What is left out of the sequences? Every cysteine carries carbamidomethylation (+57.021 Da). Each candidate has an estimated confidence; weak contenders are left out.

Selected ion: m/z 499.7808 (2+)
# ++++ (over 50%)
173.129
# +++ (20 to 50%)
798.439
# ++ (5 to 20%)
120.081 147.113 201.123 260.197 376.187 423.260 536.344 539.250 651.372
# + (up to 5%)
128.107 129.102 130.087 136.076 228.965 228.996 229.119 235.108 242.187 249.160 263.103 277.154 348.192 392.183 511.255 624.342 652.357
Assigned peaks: 147.113 (y1 +K) | 260.197 (y2 +L) | 423.260 (y3 +Y) | 536.344 (y4 +I) | 651.372 (y5 +D) | 798.439 (y6 +F) | 201.123 (b2 +SI) | 348.192 (b3 +F) | 129.102 (y1-18) | 130.087 (y1-17) | 242.187 (y2-18) | 173.129 (a2) | 229.119 (int. DI) | 235.108 (int. FD-28) | 249.160 (int. IY-28) | 263.103 (int. FD) | 277.154 (int. IY) | 376.187 (int. IFD) | 392.183 (int. DIY) | 539.250 (int. FDIY) | 120.081 (imm(F)) | 136.076 (imm(Y))
Best hit: SIFDIYLK (near certain, 99%)
Mods: none | Chemical formula: C49H75N9O13 | Monoisotopic mass: 997.5484 Da | Intensity explained: 94% | Cleavages seen: 6 of 7 | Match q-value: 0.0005 | Precursor neutral mass: 997.547 Da | Order taken from the database: S1-I2

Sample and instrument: Sample conditions: organism: Metallosphaera javensis; material: whole cells; treatment: none (host monoculture). The proteins underwent trypsin digestion. MS/MS on Orbitrap Exploris 480, fragmentation by HCD.